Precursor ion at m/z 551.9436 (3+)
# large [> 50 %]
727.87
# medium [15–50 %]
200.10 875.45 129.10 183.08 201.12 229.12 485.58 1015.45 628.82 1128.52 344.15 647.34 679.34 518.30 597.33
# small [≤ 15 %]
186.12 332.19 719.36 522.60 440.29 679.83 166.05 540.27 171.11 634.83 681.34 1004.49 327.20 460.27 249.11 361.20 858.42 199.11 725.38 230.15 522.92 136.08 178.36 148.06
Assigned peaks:
  171.11 internal PT-CO
  183.08 b2-NH3
  199.11 internal PT
  200.10 b2
  230.15 internal TK
  327.20 internal PTK
  361.20 y2
  440.29 internal PTKI
  460.27 y3
  485.58 y11 3+
  597.33 y4
  628.82 y9 2+
  679.34 y10 2+
  719.36 y11-NH3 2+
  727.87 y11 2+
  1015.45 y7
  1128.52 y8
Interpretation: AQPTKIC(cam)EQ(deam)HVRW
Confidence: 0.60

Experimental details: The sample is from Homo sapiens. Experimental condition: material: sperm; extract: acid-extracted protamines, gel bands of protamine 1 and 2. Enzymatic digestion was performed using chymotrypsin. The data come from Orbitrap Fusion Lumos.